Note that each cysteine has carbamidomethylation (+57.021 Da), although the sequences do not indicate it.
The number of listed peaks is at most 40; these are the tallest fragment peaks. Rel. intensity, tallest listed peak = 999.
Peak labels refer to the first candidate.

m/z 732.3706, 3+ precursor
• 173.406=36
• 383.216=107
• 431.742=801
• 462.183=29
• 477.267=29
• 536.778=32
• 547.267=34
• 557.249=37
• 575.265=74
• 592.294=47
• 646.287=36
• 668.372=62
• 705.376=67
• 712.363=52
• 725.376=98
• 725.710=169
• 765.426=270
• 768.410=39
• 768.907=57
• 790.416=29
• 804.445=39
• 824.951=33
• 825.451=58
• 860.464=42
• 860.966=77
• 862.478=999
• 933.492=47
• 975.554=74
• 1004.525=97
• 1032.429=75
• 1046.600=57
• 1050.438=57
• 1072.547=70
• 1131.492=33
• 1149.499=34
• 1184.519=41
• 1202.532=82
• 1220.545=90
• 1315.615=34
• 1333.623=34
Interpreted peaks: {"y6": 668.37, "y7": 765.43, "y7(2+)": 383.22, "y8": 862.48, "y8(2+)": 431.74, "y9": 975.55, "y10": 1046.60, "b5": 462.18, "b6": 575.27, "b10": 1050.44, "b11": 1149.50, "b12": 1220.55, "b13": 1333.62, "b10-H2O": 1032.43, "b11-H2O": 1131.49, "b12-H2O": 1202.53, "b13-H2O": 1315.62}
Putative IDs:
  STDTGISWDSVALPPGPELPR (90%)
Modifications: none
Chemical formula: C97H151N25O33
Calculated mass: 2194.0906 Da
Backbone bonds with an ion: 8 of 20
Source protein: Ycf48-like protein (hcf1361, A0A0D8FWB3)
Residues: 254-274
Protein's organism: Ferrimicrobium acidiphilum
Measured neutral mass: 2194.090 Da
Order not shown by the fragments: S1-G5, S7-S10, G16-R21

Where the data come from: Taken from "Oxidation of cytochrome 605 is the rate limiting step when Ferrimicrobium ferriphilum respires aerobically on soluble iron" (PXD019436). Species: Ferrimicrobium acidiphilum DSM 19497. The sample: strain: DSM 19497; material: cells. Peptides were produced with trypsin as the protease. Fragmentation: HCD; instrument: Orbitrap Fusion.